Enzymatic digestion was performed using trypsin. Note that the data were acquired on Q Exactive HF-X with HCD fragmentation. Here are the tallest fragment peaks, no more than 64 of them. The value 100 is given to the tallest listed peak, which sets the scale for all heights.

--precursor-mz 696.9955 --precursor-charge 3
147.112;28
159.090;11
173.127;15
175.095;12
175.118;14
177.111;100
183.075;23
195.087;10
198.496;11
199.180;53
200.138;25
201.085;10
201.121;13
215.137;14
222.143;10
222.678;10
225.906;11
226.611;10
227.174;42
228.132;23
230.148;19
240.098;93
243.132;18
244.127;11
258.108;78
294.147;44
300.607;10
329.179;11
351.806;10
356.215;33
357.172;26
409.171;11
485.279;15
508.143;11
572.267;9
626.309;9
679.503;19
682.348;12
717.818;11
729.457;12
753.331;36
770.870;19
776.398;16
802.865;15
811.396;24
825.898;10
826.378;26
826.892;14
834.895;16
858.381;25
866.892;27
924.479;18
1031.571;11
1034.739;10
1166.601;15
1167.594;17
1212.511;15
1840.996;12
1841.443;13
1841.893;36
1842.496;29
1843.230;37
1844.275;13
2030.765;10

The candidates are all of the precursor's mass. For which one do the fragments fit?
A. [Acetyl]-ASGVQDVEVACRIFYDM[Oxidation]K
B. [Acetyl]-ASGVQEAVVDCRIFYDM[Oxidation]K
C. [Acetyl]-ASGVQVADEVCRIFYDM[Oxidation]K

The answer is C, [Acetyl]-ASGVQVADEVCRIFYDM[Oxidation]K.

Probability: 99%
Peak annotations: [(147.112, "y1"), (183.075, "b2-H2O"), (201.085, "b2"), (230.148, "y2-CH4SO"), (240.098, "b3-H2O"), (244.127, "SGV internal"), (258.108, "b3"), (294.147, "y2"), (329.179, "a4"), (357.172, "b4"), (409.171, "y3"), (717.818, "y11²⁺"), (753.331, "y12²⁺"), (770.870, "y13-CH4SO²⁺"), (802.865, "y13²⁺"), (834.895, "y14-CH4SO²⁺"), (858.381, "y14-NH3²⁺"), (866.892, "y14²⁺")]
Probable second peptide in the scan: LLELIEGFMLSK/2 at m/z 696.90, with b2 227.174, b3 356.215, y6 682.348, y7 811.396, y8 924.479, y10 1166.601